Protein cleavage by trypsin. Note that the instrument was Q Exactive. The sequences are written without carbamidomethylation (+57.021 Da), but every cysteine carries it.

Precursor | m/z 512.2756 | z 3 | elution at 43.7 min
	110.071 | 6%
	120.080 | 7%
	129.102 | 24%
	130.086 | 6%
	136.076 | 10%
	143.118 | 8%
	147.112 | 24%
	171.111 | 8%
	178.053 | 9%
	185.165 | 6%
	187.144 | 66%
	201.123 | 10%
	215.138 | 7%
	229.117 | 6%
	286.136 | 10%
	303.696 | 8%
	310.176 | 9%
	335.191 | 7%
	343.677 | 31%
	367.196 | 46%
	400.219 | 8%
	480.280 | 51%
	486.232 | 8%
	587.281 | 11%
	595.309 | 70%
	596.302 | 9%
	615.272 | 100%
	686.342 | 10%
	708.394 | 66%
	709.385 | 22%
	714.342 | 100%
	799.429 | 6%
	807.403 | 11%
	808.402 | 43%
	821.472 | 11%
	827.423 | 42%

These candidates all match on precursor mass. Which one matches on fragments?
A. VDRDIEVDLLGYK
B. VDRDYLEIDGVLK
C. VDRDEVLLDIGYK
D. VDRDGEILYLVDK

C, that is, VDRDEVLLDIGYK. Matched ions (b and y): 7 for A, 2 for B, 11 for C and 2 for D.

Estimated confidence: secure, 99%
Explained peaks:
147.112 y1+ +K
310.176 y2+ +Y
367.196 y3+ +G
480.280 y4+ +I
595.309 y5+ +D
708.394 y6+ +L
821.472 y7+ +L
486.232 b4+
615.272 b5+ +E
714.342 b6+ +V
827.423 b7+ +L
129.102 y1-H2O+
130.086 y1-NH3+
686.342 b12-NH3++
587.281 a5+
799.429 a7+
143.118 internal IG-CO
171.111 internal IG
201.123 internal EV-CO
229.117 internal EV
136.076 Y immonium